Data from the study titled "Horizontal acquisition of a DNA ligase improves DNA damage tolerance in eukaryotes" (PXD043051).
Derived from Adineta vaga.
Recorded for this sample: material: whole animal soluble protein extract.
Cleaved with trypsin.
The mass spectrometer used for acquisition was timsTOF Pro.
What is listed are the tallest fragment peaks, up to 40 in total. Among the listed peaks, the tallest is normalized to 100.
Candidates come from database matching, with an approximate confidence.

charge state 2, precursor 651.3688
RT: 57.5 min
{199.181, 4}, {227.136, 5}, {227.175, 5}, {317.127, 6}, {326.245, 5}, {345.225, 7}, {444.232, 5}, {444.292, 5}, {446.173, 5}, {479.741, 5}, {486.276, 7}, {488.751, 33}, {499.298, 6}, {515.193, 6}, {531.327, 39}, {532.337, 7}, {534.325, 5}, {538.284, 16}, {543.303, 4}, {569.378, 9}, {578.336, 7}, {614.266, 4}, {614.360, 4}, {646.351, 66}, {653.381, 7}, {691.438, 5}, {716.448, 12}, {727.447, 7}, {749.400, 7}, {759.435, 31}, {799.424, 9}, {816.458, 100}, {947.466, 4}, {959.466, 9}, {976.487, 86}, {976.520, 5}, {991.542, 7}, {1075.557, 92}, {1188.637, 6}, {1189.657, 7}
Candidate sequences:
- IIVC(+57.02)GLDSVVAR (prob. 99%)
Chemical formula: C56H100N16O17S
Mass error: +4.4 ppm
Identified fragments:
{199.181, 4} <a2>, {227.136, 5} <n/a>, {227.175, 5} <b2>, {317.127, 6} <int. VC(+57.02)G>, {326.245, 5} <b3>, {345.225, 7} <y3>, {444.232, 5} <n/a>, {444.292, 5} <y4>, {446.173, 5} <int. C(+57.02)GLD>, {479.741, 5} <y9-H2O(2+)>, {486.276, 7} <b4>, {488.751, 33} <y9(2+)>, {499.298, 6} <n/a>, {515.193, 6} <n/a>, {531.327, 39} <y5>, {532.337, 7} <n/a>, {534.325, 5} <n/a>, {538.284, 16} <y10(2+)>, {543.303, 4} <b5>, {569.378, 9} <n/a>, {578.336, 7} <n/a>, {614.266, 4} <n/a>, {614.360, 4} <n/a>, {646.351, 66} <y6>, {653.381, 7} <n/a>, {691.438, 5} <n/a>, {716.448, 12} <n/a>, {727.447, 7} <n/a>, {749.400, 7} <n/a>, {759.435, 31} <y7>, {799.424, 9} <y8-NH3>, {816.458, 100} <y8>, {947.466, 4} <n/a>, {959.466, 9} <y9-NH3>, {976.487, 86} <y9>, {976.520, 5} <n/a>, {991.542, 7} <n/a>, {1075.557, 92} <y10>, {1188.637, 6} <y11>, {1189.657, 7} <n/a>